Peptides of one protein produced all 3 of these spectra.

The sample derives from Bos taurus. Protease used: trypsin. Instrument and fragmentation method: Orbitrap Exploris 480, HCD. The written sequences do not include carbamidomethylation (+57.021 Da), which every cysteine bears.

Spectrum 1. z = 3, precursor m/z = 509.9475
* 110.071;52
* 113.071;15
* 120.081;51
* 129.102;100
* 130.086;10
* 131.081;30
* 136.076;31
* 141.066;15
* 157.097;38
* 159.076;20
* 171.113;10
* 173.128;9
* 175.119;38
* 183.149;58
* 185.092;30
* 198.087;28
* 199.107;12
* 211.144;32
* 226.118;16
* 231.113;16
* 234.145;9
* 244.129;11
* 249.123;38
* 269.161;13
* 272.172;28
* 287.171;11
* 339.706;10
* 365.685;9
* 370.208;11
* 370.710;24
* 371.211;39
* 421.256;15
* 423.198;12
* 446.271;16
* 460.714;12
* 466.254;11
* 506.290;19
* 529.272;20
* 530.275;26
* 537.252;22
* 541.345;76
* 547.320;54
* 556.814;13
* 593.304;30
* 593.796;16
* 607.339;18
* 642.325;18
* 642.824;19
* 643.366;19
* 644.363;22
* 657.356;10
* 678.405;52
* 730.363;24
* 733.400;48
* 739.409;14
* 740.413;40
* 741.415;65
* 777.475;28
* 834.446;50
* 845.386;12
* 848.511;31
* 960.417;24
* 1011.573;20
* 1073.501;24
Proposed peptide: GTGVTTYAVHPGIVR, 0.99
Interpreted peaks: {"H immonium": 110.071, "a2": 131.081, "Y immonium": 136.076, "b2-H2O": 141.066, "b2": 159.076, "y1": 175.119, "b3-H2O": 198.087, "y6(2+)": 339.706, "y9(2+)": 506.290, "y5": 541.345, "y10(2+)": 556.814, "y11(2+)": 607.339, "y6": 678.405, "y7": 777.475, "y8": 848.511, "y9": 1011.573}

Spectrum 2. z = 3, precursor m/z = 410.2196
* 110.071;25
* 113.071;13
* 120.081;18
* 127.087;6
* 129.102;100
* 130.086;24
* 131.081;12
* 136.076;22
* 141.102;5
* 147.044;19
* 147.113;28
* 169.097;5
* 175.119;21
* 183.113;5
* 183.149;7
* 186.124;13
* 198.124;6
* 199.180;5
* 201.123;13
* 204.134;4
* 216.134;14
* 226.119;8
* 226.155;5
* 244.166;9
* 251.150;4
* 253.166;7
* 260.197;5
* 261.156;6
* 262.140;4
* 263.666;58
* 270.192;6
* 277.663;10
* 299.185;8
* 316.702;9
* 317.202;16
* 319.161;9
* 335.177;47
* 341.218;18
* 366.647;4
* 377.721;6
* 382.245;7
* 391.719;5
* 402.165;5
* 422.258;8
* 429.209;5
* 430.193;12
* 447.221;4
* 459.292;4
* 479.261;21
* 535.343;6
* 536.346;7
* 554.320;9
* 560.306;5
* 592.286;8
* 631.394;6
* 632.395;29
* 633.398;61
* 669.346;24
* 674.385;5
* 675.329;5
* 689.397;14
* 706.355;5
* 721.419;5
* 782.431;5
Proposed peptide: IRFHDLQGDK, 0.99
Interpreted peaks: {"H immonium": 110.071, "F immonium": 120.081, "b2-NH3(2+)": 127.087, "y1-H2O": 129.102, "y1-NH3": 130.086, "y1": 147.113, "b2-NH3": 253.166, "y2": 262.140, "b2": 270.192, "b4(2+)": 277.663, "y3": 319.161, "b5(2+)": 335.177, "b6(2+)": 391.719, "y4-H2O": 429.209, "y4-NH3": 430.193, "y4": 447.221, "b4": 554.320, "y5": 560.306, "b5": 669.346, "y6": 675.329, "b6": 782.431}

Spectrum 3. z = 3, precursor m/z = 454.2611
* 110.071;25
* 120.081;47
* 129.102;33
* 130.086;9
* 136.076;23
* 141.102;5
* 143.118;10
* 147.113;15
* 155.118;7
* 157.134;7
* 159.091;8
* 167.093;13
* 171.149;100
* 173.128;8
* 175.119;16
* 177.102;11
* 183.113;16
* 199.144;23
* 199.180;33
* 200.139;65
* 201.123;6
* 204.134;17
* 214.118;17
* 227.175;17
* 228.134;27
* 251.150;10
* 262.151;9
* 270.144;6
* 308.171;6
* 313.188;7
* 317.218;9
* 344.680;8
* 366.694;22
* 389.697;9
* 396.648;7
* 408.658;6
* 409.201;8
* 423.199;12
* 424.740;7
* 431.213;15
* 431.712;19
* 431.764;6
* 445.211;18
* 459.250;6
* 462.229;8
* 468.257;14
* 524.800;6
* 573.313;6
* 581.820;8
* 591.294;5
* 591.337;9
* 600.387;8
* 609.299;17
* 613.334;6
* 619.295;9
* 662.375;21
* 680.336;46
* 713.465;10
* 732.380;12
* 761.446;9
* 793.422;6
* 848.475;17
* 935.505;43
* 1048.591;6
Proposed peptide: VVNLSSVAHHLGK, 0.99
Interpreted peaks: {"H immonium": 110.071, "y1-H2O": 129.102, "y1-NH3": 130.086, "y1": 147.113, "a2": 171.149, "b2": 199.144, "y2": 204.134, "internal VAH": 308.171, "b3": 313.188, "y3": 317.218, "y8(2+)": 424.740, "y9-H2O(2+)": 459.250, "y9(2+)": 468.257, "y10(2+)": 524.800, "y11(2+)": 581.820, "y5": 591.337, "y6": 662.375, "y7": 761.446, "y8": 848.475, "y9": 935.505, "y10": 1048.591}

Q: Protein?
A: Retinol dehydrogenase 12 (RDH12, P59837).

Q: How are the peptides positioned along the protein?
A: VVNLSSVAHHLGK (170-182), IRFHDLQGDK (183-192), GTGVTTYAVHPGIVR (220-234).

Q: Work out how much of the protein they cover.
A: 38 of 316 amino acid residues (12%).